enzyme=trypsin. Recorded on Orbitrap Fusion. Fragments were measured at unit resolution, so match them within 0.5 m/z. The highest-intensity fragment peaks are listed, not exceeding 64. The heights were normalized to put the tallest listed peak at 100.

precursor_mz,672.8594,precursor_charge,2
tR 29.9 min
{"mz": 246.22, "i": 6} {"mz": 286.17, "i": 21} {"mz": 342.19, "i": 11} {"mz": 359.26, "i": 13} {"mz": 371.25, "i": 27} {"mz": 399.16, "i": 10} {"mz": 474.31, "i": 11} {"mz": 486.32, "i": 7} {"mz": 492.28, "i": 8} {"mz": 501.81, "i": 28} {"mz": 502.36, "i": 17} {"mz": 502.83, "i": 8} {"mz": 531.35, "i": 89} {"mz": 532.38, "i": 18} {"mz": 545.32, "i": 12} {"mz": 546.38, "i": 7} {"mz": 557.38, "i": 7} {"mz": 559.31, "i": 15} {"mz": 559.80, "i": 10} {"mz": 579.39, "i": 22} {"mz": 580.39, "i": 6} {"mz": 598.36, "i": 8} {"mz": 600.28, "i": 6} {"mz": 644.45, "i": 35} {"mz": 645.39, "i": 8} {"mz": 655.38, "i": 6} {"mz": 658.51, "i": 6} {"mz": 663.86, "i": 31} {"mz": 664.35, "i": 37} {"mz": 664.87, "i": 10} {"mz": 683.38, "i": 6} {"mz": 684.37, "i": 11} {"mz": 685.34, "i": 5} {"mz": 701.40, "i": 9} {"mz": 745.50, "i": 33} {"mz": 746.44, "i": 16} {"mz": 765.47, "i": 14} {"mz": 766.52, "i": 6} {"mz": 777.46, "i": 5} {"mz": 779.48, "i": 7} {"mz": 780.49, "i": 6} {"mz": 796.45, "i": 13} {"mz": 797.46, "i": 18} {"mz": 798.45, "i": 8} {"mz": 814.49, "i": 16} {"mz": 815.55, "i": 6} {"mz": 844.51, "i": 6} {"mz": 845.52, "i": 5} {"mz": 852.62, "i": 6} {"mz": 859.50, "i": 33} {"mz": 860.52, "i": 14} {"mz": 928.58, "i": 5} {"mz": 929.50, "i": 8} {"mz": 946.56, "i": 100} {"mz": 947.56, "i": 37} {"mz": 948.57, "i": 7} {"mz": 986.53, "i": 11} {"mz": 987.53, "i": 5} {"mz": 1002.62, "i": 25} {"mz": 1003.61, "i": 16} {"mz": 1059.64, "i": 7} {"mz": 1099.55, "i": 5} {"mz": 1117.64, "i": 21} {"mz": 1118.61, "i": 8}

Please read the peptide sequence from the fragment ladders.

Neutral mass 1343.704 Da (precursor m/z 672.8594, 2+).

y series read C-terminus first; origin at water plus a proton (19.018):
y2 246.22: +227.20 = maybe A + R, or K/Q + V, or L/I + N; order not shown
y3 359.26: +113.04 = L/I
y4 474.31: +115.05 = D
y5 531.35: +57.04 = G
y6 644.45: +113.10 = L/I
y7 745.50: +101.05 = T
y8 859.50: +114.00 = N
y9 946.56: +87.06 = S
y10 1059.64: +113.08 = L/I
From the last y ion to the intact peptide (MH+): 285.07 = maybe E + R, or V + W; order not shown

Reading the b ions from the N-terminus, with a proton (1.007) as the start:
b(n) 286.17: +285.16 = maybe E + R, or V + W; order not shown
b(n) 399.16: +112.99 = L/I
b(n) 486.32: +87.16 = S
b(n) 600.28: +113.96 = N
b(n) 701.40: +101.12 = T
b(n) 814.49: +113.09 = L/I
b(n) 986.53: +172.04 = maybe A + T, or D + G; order not shown
b(n) 1099.55: +113.02 = L/I
From the final b ion to the whole peptide (MH+ minus water): 227.15 = maybe A + R, or K/Q + V, or L/I + N; order not shown

Together the steps give [gap 285.16]LSNTLGDL[gap 227.20], with each open stretch written as its mass. L = Leu or Ile.

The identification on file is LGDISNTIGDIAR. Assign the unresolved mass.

LGD weighs 285.132, for the gap of 285.16.
AR weighs 227.138, for the gap of 227.20.
Calculated mass 1343.704 Da; observed 1343.704 Da.

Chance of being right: 0.99
Interpreted peaks: 246.22 is y2+, 286.17 is b3+, 342.19 is y3-NH3+, 359.26 is y3+, 371.25 is a4+, 399.16 is b4+, 474.31 is y4+, 486.32 is b5+, 531.35 is y5+, 532.38 is y5+ M+1, 600.28 is b6+, 644.45 is y6+, 645.39 is y6+ M+1, 663.86 is precursor-H2O++, 683.38 is b7-H2O+, 684.37 is b7-NH3+, 685.34 is b7-NH3+ M+1, 701.40 is b7+, 745.50 is y7+, 746.44 is y7+ M+1, 796.45 is b8-H2O+, 797.46 is b8-NH3+, 798.45 is b8-NH3+ M+1, 814.49 is b8+, 815.55 is b8+ M+1, 859.50 is y8+, 860.52 is y8+ M+1, 928.58 is y9-H2O+, 929.50 is y9-NH3+, 946.56 is y9+, 947.56 is y9+ M+1, 986.53 is b10+, 987.53 is b10+ M+1, 1059.64 is y10+, 1099.55 is b11+